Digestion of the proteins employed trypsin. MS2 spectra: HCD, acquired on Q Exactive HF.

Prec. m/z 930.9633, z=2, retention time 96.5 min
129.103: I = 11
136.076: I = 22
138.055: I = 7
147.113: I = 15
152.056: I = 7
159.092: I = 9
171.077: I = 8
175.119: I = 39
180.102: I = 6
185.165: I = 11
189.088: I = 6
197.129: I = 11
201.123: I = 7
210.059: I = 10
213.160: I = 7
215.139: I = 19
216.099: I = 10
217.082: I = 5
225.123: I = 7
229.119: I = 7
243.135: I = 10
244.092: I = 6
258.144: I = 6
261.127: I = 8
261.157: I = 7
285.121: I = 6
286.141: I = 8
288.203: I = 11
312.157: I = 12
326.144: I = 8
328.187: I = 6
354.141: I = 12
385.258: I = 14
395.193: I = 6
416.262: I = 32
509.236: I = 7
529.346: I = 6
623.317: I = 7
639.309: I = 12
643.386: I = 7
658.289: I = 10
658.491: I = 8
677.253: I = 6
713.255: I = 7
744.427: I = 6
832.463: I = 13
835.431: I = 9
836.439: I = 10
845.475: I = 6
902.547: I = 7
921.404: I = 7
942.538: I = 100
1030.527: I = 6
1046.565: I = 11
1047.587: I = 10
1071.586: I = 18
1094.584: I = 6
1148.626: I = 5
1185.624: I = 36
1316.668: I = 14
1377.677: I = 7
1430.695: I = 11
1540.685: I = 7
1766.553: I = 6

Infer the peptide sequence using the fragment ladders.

Taking the precursor at m/z 930.9633 with its charge of 2+, we get a neutral mass of 1859.912 Da.

y-ion series, C-terminus onward, starting at 19.018 (water plus a proton):
y1 175.119: +156.101 = R
y2 288.203: +113.084 = L/I
y3 416.262: +128.059 = Q
y4 529.346: +113.084 = L/I
y5 643.386: +114.040 = N
y6 744.427: +101.041 = T
y7 845.475: +101.048 = T
y8 942.538: +97.063 = P
y9 1071.586: +129.048 = E
y10 1185.624: +114.038 = N
y11 1316.668: +131.044 = M
y12 1430.695: +114.027 = N
Last y ion to MH+: 430.22 = an unread stretch

Together the steps give (430.22 Da)NMNEPTTNLQLR, with each open stretch written as its mass. I and L are not distinguished.

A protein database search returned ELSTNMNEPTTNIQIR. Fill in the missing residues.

- ELST: calculated 430.206, observed 430.22
Total: 1859.905 Da calculated, 1859.912 Da from the precursor.

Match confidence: 99%
Fragment ions: 175.119: y1, 288.203: y2, 416.262: y3, 529.346: y4, 643.386: y5, 744.427: y6, 845.475: y7, 942.538: y8, 1071.586: y9, 1185.624: y10, 1316.668: y11, 1430.695: y12, 243.135: b2, 225.123: b2-H2O, 312.157: b3-H2O, 658.289: b6-H2O, 215.139: a2, 171.077: internal-ST-H2O, 189.088: internal-ST, 201.123: internal-LS, 216.099: internal-TN, 244.092: internal-NE